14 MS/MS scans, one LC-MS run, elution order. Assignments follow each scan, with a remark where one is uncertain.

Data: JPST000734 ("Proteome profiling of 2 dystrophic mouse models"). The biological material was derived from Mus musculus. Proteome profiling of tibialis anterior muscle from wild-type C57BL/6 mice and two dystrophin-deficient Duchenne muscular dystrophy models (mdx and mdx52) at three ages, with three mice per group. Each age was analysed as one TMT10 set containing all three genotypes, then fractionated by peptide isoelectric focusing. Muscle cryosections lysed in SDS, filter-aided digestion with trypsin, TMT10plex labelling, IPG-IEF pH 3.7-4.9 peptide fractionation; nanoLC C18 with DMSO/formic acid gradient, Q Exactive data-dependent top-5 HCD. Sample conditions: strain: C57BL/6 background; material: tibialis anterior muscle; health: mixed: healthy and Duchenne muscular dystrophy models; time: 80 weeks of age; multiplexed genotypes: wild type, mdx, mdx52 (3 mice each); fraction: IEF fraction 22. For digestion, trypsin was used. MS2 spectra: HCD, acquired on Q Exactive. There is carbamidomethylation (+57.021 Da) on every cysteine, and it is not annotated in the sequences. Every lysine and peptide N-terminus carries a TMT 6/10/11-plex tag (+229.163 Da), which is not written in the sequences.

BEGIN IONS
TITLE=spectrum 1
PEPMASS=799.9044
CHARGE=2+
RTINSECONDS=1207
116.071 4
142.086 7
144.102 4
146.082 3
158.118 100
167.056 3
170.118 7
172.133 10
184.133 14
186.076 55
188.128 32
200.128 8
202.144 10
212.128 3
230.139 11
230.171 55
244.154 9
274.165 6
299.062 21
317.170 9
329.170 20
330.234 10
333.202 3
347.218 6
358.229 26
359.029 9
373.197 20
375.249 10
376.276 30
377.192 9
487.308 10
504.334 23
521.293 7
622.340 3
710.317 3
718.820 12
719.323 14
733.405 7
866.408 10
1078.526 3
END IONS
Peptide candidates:
  QYTEDNDQK: firm, 99%
Theoretical neutral mass: 1597.7990 Da; Matched intensity: 30%; Backbone bonds with an ion: 6 of 8; Source protein: GATOR2 complex protein MIOS (Mios, Q8VE19); Measured neutral mass: 1597.794 Da; Residues the ladder does not order: E4-D5, N6-D7
Annotation:
mz,ion
230.171,cleaved tag
330.234,a1
358.229,b1
376.276,y1
487.308,y2-17
504.334,y2
521.293,b2
622.340,b3
733.405,y4
866.408,b5
1078.526,y7

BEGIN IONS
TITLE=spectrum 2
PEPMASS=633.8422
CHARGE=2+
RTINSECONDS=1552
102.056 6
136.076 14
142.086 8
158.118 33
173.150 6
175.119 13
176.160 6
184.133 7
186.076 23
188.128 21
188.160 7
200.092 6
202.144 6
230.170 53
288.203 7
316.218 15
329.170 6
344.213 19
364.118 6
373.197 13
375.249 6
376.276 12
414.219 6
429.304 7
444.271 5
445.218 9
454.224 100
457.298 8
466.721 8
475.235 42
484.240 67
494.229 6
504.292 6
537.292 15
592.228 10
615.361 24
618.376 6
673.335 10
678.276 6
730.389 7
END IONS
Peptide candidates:
  NLADSPQHR: good, 90%
Theoretical neutral mass: 1265.6679 Da; Matched intensity: 22%; Backbone bonds with an ion: 4 of 8; Source protein: Armadillo repeat-containing protein 5 (Armc5, Q5EBP3); Measured neutral mass: 1265.670 Da; Residues the ladder does not order: A3-S5, P6-H8
Annotation:
mz,ion
175.119,y1
230.170,cleaved tag
316.218,a1
344.213,b1
429.304,a2
457.298,b2
537.292,y4
730.389,b5

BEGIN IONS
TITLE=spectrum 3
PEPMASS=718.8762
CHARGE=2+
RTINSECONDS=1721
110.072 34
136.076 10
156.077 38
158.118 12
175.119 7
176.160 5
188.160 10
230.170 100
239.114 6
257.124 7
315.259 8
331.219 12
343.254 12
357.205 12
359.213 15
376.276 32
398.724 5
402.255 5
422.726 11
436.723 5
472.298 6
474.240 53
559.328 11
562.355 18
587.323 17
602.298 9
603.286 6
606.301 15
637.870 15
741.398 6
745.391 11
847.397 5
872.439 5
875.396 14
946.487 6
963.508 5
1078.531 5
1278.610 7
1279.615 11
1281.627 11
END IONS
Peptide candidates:
  EDQGSEWK: firm, 99%
Theoretical neutral mass: 1435.7349 Da; Matched intensity: 47%; Backbone bonds with an ion: 5 of 7; Source protein: Neuropilin-2 (Nrp2, O35375); Measured neutral mass: 1435.738 Da; Residues the ladder does not order: G4-E6
Annotation:
mz,ion
230.170,cleaved tag
331.219,a1
359.213,b1
376.276,y1
474.240,b2
562.355,y2
602.298,b3
847.397,a6
875.396,b6
946.487,y6-17
963.508,y6
1078.531,y7

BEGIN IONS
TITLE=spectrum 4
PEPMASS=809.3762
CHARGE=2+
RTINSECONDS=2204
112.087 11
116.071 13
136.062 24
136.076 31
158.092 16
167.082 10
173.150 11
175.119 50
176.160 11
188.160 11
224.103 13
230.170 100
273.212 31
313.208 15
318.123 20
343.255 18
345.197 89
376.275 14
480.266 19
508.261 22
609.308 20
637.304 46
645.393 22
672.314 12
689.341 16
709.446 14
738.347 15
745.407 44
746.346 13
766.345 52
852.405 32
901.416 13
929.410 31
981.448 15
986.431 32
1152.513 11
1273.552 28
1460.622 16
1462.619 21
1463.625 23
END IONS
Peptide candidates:
  DYEEYGPSICR: firm, 99%
Theoretical neutral mass: 1616.7344 Da; Matched intensity: 68%; Backbone bonds with an ion: 7 of 10; Source protein: Actin-related protein 3B (Actr3b, Q641P0); Measured neutral mass: 1616.738 Da; Residues the ladder does not order: P7-C10
Annotation:
mz,ion
112.087,immonium R-17
136.076,immonium Y
158.092,y1-17
175.119,y1
230.170,cleaved tag
318.123,y2-17
345.197,b1
480.266,a2
508.261,b2
609.308,a3
637.304,b3
672.314,y6-17
689.341,y6
738.347,a4
766.345,b4
852.405,y7
901.416,a5
929.410,b5
981.448,y8
986.431,b6
1152.513,b8-18
1273.552,y10

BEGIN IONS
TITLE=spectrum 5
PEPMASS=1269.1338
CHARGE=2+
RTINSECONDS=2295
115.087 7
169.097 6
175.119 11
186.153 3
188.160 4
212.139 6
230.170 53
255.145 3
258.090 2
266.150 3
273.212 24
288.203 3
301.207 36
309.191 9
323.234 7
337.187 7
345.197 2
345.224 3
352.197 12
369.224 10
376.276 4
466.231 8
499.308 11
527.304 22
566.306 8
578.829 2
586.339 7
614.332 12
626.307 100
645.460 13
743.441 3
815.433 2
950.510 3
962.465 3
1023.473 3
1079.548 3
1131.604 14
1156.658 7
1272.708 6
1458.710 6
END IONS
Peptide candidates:
  APESPPAAEPAPAVGPAGDPCPPR: good, 90%
Theoretical neutral mass: 2536.2583 Da; Matched intensity: 77%; Backbone bonds with an ion: 9 of 23; Source protein: Polymerase (RNA) II (DNA directed) polypeptide M (Polr2m, A0A3B2WBC6); Measured neutral mass: 2536.253 Da; Residues the ladder does not order: P2-E3, P5-A8, P10-V14, G15-D19, P20-C21
Annotation:
mz,ion
169.097,internal PA
175.119,y1
230.170,cleaved tag
255.145,y2-17
258.090,internal PC
266.150,internal PPA
273.212,a1
301.207,b1
337.187,internal PPAA
352.197,y3-17
369.224,y3
466.231,internal PPAAE
499.308,a3
527.304,b3
586.339,a4
614.332,b4
626.307,y5
950.510,b8
962.465,y20^2
1023.473,y10
1079.548,b9
1458.710,y15

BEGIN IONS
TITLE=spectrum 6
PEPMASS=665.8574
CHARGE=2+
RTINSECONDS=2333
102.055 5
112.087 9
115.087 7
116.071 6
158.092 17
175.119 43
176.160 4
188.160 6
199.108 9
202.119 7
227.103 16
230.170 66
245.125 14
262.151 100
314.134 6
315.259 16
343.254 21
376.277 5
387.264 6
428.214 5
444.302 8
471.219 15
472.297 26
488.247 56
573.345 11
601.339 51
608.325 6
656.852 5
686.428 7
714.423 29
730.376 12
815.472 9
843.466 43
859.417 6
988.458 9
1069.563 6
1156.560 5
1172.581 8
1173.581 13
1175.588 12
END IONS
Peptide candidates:
  LEELEPESR: firm, 99%
Theoretical neutral mass: 1329.6979 Da; Matched intensity: 87%; Backbone bonds with an ion: 7 of 8; Source protein: Large ribosomal subunit protein mL54 (Mrpl54, Q9CPW3); Measured neutral mass: 1329.700 Da; Residues the ladder does not order: P6-E7
Annotation:
mz,ion
102.055,immonium E
112.087,immonium R-17
158.092,y1-17
175.119,y1
199.108,internal EP-28
227.103,internal EP
230.170,cleaved tag
245.125,y2-17
262.151,y2
314.134,internal PES
315.259,a1
343.254,b1
444.302,a2
471.219,y4-17
472.297,b2
488.247,y4
573.345,a3
601.339,b3
656.852,parent-18^2
686.428,a4
714.423,b4
730.376,y6
815.472,a5
843.466,b5
859.417,y7
988.458,y8
1069.563,b7

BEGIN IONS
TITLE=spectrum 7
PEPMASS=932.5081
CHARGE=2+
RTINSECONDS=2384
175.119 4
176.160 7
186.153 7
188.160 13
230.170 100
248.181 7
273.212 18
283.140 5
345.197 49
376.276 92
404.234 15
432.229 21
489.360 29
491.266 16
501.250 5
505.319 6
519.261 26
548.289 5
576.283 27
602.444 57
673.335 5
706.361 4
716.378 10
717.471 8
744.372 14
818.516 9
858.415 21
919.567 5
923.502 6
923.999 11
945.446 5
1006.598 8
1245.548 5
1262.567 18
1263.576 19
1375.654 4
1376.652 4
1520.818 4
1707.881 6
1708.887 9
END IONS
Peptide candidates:
  DSSGPANSTTDLLK: firm, 99%
Theoretical neutral mass: 1862.9991 Da; Matched intensity: 88%; Backbone bonds with an ion: 13 of 13; Source protein: Tensin-1 (Tns1, E9Q0S6); Measured neutral mass: 1863.002 Da; Residues the ladder does not order: none
Annotation:
mz,ion
230.170,cleaved tag
283.140,internal PAN
345.197,b1
376.276,y1
404.234,a2
432.229,b2
489.360,y2
491.266,a3
501.250,b3-18
519.261,b3
548.289,a4
576.283,b4
602.444,y3
673.335,b5
716.378,a6
717.471,y4
744.372,b6
818.516,y5
858.415,b7
919.567,y6
923.502,parent-18^2
923.999,parent-17^2
945.446,b8
1006.598,y7
1245.548,b11-17
1262.567,b11
1263.576,b11 M+1
1375.654,b12
1376.652,b12 M+1

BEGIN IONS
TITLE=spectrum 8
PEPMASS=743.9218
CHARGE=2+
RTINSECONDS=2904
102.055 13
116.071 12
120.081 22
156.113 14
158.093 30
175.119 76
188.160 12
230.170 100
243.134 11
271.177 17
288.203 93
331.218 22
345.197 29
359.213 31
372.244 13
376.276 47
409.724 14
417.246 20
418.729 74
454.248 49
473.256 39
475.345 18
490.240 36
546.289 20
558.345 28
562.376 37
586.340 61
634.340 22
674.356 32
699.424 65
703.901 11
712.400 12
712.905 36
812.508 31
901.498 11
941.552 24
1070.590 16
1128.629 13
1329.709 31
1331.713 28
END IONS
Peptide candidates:
  ENLLLEEELR: firm, 99%
Theoretical neutral mass: 1485.8242 Da; Matched intensity: 57%; Backbone bonds with an ion: 9 of 9; Source protein: Synemin (Synm, Q70IV5); Measured neutral mass: 1485.829 Da; Residues the ladder does not order: none
Annotation:
mz,ion
102.055,immonium E
158.093,y1-17
175.119,y1
230.170,cleaved tag
243.134,internal LE
271.177,y2-17
288.203,y2
331.218,a1
359.213,b1
417.246,y3
473.256,b2
546.289,y4
558.345,a3
586.340,b3
699.424,b4
812.508,b5
901.498,y7
941.552,b6
1070.590,b7
1128.629,y9

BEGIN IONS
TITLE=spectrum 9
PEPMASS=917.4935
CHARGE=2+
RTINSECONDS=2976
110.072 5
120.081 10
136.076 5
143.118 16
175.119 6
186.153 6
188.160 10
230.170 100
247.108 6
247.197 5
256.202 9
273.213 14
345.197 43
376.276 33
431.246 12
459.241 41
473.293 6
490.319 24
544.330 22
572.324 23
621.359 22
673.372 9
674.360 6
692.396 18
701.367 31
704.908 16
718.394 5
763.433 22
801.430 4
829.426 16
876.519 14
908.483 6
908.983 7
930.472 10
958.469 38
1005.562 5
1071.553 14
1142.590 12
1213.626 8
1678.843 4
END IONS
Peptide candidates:
  DNLEQEIAAMNK: firm, 99%
Theoretical neutral mass: 1832.9708 Da; Matched intensity: 82%; Backbone bonds with an ion: 11 of 11; Source protein: Mitofusin-2 (Mfn2, Q80U63); Measured neutral mass: 1832.972 Da; Residues the ladder does not order: none
Annotation:
mz,ion
230.170,cleaved tag
345.197,b1
376.276,y1
431.246,a2
459.241,b2
473.293,y2-17
490.319,y2
544.330,a3
572.324,b3
621.359,y3
673.372,a4
692.396,y4
701.367,b4
763.433,y5
801.430,a5
829.426,b5
876.519,y6
908.483,parent-18^2
908.983,parent-17^2
930.472,a6
958.469,b6
1005.562,y7
1071.553,b7
1142.590,b8
1213.626,b9

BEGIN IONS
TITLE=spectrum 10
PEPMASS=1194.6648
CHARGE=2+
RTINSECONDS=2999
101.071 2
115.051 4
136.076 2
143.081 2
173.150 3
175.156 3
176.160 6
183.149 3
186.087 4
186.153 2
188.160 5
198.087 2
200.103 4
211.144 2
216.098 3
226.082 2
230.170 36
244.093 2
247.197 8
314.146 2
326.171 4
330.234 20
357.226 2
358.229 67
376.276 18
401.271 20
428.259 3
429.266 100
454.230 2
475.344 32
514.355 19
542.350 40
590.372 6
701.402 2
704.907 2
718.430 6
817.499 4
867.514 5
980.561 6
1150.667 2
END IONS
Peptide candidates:
  QAIPLDQNEGIYVQDVK: firm, 99%
Theoretical neutral mass: 2387.3102 Da; Matched intensity: 88%; Backbone bonds with an ion: 11 of 16; Source protein: Major vault protein (Mvp, Q9EQK5); Measured neutral mass: 2387.315 Da; Residues the ladder does not order: P4-D6, Q7-E9, G10-I11
Annotation:
mz,ion
101.071,immonium Q
136.076,immonium Y
183.149,internal IP-28
211.144,internal IP
216.098,internal DQ-28
230.170,cleaved tag
244.093,internal DQ
326.171,internal PLD
330.234,a1
358.229,b1
376.276,y1
401.271,a2
429.266,b2
454.230,internal PLDQ
475.344,y2
514.355,a3
542.350,b3
590.372,y3
701.402,y4-17
718.430,y4
817.499,y5
867.514,b6
980.561,y6
1150.667,y8

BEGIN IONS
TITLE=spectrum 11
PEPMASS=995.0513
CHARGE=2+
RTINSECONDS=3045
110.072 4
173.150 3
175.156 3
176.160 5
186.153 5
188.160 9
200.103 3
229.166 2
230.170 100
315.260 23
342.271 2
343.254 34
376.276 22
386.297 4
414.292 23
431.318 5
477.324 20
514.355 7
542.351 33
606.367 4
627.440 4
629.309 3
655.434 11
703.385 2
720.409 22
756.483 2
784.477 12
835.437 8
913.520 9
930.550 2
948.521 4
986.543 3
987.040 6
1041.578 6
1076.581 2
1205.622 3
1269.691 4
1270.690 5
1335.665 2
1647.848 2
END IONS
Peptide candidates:
  IAQLEEQLDNETK: firm, 99%
Theoretical neutral mass: 1988.0832 Da; Matched intensity: 89%; Backbone bonds with an ion: 12 of 12; Source protein: Myosin-9 (Myh9, Q8VDD5); Measured neutral mass: 1988.088 Da; Residues the ladder does not order: none
Annotation:
mz,ion
200.103,internal AQ
230.170,cleaved tag
315.260,a1
343.254,b1
376.276,y1
386.297,a2
414.292,b2
477.324,y2
514.355,a3
542.351,b3
606.367,y3
627.440,a4
655.434,b4
703.385,y4-17
720.409,y4
756.483,a5
784.477,b5
835.437,y5
913.520,b6
948.521,y6
986.543,parent-17^2
987.040,parent-17^2 M+1
1041.578,b7
1076.581,y7
1205.622,y8
1269.691,b9
1270.690,b9 M+1

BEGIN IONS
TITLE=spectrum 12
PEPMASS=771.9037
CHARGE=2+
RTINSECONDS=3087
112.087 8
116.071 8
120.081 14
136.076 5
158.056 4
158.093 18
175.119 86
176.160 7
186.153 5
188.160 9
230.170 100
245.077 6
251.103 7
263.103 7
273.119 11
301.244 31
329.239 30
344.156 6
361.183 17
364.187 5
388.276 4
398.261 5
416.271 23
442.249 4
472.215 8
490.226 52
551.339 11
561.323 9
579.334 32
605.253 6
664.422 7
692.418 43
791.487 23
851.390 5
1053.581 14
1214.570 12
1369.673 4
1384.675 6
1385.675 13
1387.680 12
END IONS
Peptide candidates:
  VSYLVFDEADR: firm, 99%
Theoretical neutral mass: 1541.7929 Da; Matched intensity: 89%; Backbone bonds with an ion: 9 of 10; Source protein: ATP-dependent RNA helicase DDX42 (Ddx42, Q810A7); Measured neutral mass: 1541.793 Da; Residues the ladder does not order: A9-D10
Annotation:
mz,ion
112.087,immonium R-17
120.081,immonium F
136.076,immonium Y
158.093,y1-17
175.119,y1
230.170,cleaved tag
245.077,internal DE
251.103,internal SY
263.103,internal FD
273.119,y2-17
301.244,a1
329.239,b1
344.156,y3-17
361.183,y3
364.187,internal SYL
388.276,a2
398.261,b2-18
416.271,b2
472.215,y4-18
490.226,y4
551.339,a3
561.323,b3-18
579.334,b3
605.253,y5
664.422,a4
692.418,b4
791.487,b5
851.390,y7
1053.581,b7
1214.570,y10

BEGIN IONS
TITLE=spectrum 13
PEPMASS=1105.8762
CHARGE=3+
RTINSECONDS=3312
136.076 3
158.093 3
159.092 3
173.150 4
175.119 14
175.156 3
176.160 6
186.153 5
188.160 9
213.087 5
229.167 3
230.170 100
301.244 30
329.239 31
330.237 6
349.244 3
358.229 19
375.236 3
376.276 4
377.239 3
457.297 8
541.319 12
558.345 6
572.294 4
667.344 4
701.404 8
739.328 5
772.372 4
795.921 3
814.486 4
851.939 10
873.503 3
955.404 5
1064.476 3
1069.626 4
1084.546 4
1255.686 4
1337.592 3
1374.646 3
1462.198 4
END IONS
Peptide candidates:
  VPDITECKEGDVLCIYEAEM[Oxidation]QWR: tentative, 60%
Measured neutral mass: 3314.607 Da
Annotation:
mz,ion
136.076,immonium Y
158.093,y1-17
159.092,immonium W
175.119,y1
230.170,cleaved tag
301.244,a1
329.239,b1
541.319,b3
572.294,y4-64
772.372,y6-64
851.939,b11^2
1064.476,y8-64
1084.546,parent-64^3
1337.592,y10-64

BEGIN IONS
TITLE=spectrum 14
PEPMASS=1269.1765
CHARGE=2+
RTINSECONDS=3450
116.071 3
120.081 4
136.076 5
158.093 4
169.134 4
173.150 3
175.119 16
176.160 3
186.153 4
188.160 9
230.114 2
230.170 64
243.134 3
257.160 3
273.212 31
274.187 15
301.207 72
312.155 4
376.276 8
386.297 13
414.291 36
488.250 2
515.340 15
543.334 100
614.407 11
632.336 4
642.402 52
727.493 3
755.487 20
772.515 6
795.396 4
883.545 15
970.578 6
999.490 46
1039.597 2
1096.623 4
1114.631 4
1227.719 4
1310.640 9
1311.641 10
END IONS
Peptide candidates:
  AIEVLQSSGLPVDGFYTQEVR: firm, 99%
Theoretical neutral mass: 2536.3376 Da; Matched intensity: 93%; Backbone bonds with an ion: 14 of 20; Source protein: Cancer-related nucleoside-triphosphatase homolog (Ntpcr, Q9CQA9); Measured neutral mass: 2536.338 Da; Residues the ladder does not order: S8-G9, P11-D13, G14-F15, T17-E19
Annotation:
mz,ion
120.081,immonium F
136.076,immonium Y
158.093,y1-17
175.119,y1
230.114,internal TQ
230.170,cleaved tag
243.134,internal IE
257.160,y2-17
273.212,a1
274.187,y2
301.207,b1
312.155,internal PVD
386.297,a2
414.291,b2
515.340,a3
543.334,b3
614.407,a4
632.336,y5
642.402,b4
727.493,a5
755.487,b5
795.396,y6
883.545,b6
970.578,b7
999.490,y8
1039.597,b8-18
1096.623,b9-18
1114.631,b9
1227.719,b10
1310.640,y11
1311.641,y11 M+1